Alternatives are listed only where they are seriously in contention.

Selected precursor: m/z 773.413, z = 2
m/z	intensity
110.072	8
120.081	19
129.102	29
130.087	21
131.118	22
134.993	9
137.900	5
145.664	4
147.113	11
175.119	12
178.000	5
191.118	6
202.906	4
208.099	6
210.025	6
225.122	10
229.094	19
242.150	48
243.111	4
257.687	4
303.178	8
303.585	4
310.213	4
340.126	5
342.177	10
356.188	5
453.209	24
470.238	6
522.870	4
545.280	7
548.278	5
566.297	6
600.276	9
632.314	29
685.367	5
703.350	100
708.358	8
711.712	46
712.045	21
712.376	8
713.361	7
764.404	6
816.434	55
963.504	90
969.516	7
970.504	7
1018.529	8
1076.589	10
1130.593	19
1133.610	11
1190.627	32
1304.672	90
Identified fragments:
175.119,y_1+ +R
303.178,y_2+ +Q
545.280,y_4+ +NQ
632.314,y_5+ +S
703.350,y_6+ +A
816.434,y_7+ +I
963.504,y_8+ +F
1076.589,y_9+ +L
1133.610,y_10+ +G
1190.627,y_11+ +G
1304.672,y_12+ +N
242.150,b_2+ +IQ
470.238,b_5+ +NGG
708.358,y_13-NH3++
225.122,b_2-NH3+
453.209,b_5-NH3+
566.297,b_6-NH3+
712.376,b_7-H2O+
713.361,b_7-NH3+
764.404,prec-H2O++
229.094,internal NGG
243.111,internal QN
342.177,internal NGGL
120.081,imm F
Sequence: IQNGGLFIASNQQR
Estimated confidence: 99%
Other possibilities: none found
Theoretical neutral mass: 1544.8059 Da
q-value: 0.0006
From protein: Sarcosine dehydrogenase, mitochondrial (Sardh, Q99LB7)
Location: 149-162
Precursor neutral mass: 1544.811 Da

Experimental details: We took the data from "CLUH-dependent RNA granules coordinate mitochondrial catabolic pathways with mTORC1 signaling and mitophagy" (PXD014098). Source species: Mus musculus. Sample conditions: material: primary hepatocytes; genotype: liver-specific Cluh knockout. The peptides come from proteins digested with trypsin. Fragmentation was carried out by HCD, with Q Exactive as the instrument.